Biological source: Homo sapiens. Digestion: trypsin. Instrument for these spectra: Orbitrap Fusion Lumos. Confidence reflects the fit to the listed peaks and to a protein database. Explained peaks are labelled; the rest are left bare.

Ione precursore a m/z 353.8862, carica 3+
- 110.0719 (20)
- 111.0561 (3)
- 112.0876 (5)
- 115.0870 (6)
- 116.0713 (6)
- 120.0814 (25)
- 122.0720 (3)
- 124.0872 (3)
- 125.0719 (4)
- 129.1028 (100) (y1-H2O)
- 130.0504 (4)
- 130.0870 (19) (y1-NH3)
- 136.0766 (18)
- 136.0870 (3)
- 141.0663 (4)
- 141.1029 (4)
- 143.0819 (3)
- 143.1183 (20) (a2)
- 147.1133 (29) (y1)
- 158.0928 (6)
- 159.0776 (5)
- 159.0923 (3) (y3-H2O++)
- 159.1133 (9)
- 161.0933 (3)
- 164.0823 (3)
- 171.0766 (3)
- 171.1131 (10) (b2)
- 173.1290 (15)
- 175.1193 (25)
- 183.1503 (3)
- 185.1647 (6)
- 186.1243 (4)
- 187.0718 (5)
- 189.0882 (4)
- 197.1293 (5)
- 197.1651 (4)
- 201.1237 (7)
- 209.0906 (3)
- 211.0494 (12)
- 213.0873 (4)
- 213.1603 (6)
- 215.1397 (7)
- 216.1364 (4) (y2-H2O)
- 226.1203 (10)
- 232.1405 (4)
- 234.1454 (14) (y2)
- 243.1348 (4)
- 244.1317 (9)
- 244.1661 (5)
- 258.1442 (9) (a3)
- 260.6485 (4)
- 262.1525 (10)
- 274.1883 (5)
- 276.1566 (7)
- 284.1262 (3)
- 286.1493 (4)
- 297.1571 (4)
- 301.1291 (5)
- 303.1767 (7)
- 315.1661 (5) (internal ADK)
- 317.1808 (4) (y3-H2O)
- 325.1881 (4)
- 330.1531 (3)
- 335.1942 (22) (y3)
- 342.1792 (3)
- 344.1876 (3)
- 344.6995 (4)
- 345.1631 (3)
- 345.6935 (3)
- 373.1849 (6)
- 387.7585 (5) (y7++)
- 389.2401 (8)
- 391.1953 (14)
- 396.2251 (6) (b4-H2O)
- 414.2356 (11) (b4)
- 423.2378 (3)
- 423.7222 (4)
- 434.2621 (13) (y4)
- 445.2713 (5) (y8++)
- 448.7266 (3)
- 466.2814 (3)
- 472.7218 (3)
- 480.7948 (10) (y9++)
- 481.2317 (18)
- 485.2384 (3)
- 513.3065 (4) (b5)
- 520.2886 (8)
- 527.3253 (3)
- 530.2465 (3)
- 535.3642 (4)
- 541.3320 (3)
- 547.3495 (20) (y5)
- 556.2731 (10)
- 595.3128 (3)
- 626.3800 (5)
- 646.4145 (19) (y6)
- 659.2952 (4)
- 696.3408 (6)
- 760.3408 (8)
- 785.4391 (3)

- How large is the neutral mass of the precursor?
  Evaluating 3 × (m/z − 1.00728) gives 1058.637 Da.

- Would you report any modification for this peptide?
  The answer is no.

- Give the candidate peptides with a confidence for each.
  VADKVIVTSK
ID confidence: very high, 99%

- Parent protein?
  Endoplasmin (HSP90B1, P14625), residues 205 to 214.

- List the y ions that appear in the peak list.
  y1, y2, y3, y4, y5, y6, y7, y8 and y9.

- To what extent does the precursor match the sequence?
  The calculated m/z is 353.8851, so the error is +3.0 ppm.

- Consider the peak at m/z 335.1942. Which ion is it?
  mz=335.1942; ion=y3; description=the last 3 residues (TSK), charge 1+